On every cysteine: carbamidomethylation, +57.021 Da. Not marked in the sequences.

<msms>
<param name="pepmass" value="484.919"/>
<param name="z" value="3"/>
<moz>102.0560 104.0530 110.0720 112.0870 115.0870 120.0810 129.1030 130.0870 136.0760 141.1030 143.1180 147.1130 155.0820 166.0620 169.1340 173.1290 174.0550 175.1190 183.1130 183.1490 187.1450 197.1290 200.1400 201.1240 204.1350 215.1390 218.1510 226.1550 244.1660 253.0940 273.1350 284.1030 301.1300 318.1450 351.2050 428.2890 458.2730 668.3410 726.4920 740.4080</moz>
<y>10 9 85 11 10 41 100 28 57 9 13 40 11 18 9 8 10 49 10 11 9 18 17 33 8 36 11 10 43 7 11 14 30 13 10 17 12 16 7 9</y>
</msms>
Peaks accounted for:
102.0560 imm E
120.0810 imm F
129.1030 y1-H2O
130.0870 y1-NH3
136.0760 imm Y
147.1130 y1
226.1550 y2-H2O
244.1660 y2
Peptide candidates:
* KVENVDYVFDPK (60%)
* none of these (40%)

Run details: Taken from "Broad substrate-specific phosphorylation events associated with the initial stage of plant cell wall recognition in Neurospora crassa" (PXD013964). Origin (species): Neurospora crassa. Experimental condition: strain: FGSC 2489; genotype: wild type; medium: Vogel's salts, pre-grown on 2% sucrose; treatment: glucomannodextrins; dose: 2 mM; time: 2 minute; extract: IMAC phosphopeptide enrichment. Digestion of the proteins employed trypsin. The mass spectrometer was Q Exactive.